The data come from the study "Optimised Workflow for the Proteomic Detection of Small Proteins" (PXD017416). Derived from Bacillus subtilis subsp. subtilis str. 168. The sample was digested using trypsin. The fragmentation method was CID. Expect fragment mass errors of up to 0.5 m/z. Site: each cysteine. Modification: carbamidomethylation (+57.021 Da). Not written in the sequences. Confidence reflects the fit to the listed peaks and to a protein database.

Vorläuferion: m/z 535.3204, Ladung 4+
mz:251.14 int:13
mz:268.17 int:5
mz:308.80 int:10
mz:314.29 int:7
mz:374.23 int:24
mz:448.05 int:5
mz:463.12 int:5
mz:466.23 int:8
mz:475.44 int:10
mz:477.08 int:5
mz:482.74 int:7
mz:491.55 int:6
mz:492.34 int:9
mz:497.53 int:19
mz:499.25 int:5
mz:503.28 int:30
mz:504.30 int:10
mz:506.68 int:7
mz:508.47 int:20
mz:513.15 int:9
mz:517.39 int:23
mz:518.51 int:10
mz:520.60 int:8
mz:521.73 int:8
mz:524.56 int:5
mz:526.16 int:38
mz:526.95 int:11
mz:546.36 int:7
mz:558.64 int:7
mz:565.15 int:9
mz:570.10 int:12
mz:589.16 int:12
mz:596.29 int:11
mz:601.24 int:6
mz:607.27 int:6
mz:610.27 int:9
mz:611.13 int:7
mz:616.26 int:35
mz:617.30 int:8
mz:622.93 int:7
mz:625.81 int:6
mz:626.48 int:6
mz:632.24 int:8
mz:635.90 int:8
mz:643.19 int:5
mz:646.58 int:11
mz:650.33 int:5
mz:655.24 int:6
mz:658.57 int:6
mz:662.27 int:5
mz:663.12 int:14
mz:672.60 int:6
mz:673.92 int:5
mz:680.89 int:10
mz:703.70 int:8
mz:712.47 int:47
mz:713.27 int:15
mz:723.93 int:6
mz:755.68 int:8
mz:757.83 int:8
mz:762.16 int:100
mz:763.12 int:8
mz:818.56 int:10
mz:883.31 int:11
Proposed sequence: KVLLLGSGELGKEVVIEAQR [almost certain]
Modified residues: none | Elemental formula: C95H168N26O29 | Precursor mass error: +2.5 ppm | Intensity explained: 44% | Cleavages seen: 6 of 19 | Protein: Formate-dependent phosphoribosylglycinamide formyltransferase (purT, P39771) | Residues: 6-25
Ions assigned: y3 at 374.23; y4 at 503.28; y5 at 616.26; y5++ at 308.80; y10++ at 565.15; b13++ at 663.12; b14++ at 712.47; b14+++ at 475.44; b15++ at 762.16; b15+++ at 508.47; b16++ at 818.56; b17++ at 883.31; y4 isotope at 504.30; y5 isotope at 617.30